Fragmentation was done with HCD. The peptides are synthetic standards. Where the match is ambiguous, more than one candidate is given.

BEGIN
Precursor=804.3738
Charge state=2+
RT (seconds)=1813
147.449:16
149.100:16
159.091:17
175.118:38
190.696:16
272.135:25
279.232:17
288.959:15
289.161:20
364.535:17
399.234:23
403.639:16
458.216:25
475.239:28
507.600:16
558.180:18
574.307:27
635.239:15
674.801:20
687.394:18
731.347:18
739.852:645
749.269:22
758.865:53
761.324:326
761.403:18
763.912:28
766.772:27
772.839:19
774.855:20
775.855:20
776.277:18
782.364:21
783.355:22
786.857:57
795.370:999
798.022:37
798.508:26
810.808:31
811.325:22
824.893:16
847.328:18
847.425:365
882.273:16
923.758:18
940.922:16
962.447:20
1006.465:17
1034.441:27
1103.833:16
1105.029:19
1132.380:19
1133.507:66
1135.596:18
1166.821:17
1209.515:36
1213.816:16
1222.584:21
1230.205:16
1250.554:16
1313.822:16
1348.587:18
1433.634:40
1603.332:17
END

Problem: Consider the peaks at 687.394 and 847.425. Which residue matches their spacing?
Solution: The peaks are 160.031 apart, matching cysteine (C) with carbamidomethylation with residue mass 160.031.

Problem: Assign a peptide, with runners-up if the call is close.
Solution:
1) ELRC[Carbamidomethyl]SDC[Carbamidomethyl]IVWNR (prob. 0.99)

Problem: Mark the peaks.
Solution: 795.370 = p-18^2, 739.852 = y11^2, 847.425 = y6, 761.324 = b6, 1133.507 = b9, 1433.634 = b11, 175.118 = y1, 1209.515 = y9, 475.239 = y3, 574.307 = y4, 1034.441 = b8, 272.135 = y2-17, 458.216 = y3-17, 399.234 = b3, 962.447 = y7, 289.161 = y2, 674.801 = y10-17^2, 1348.587 = y10-17, 687.394 = y5, 731.347 = y11-17^2, 159.091 = W immonium

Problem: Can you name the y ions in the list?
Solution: y1, y2, y3, y4, y5, y6, y7, y9 and y11.

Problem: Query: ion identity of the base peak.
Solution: At m/z 795.370 the ion is p-18^2, which denotes the whole peptide after loss of water.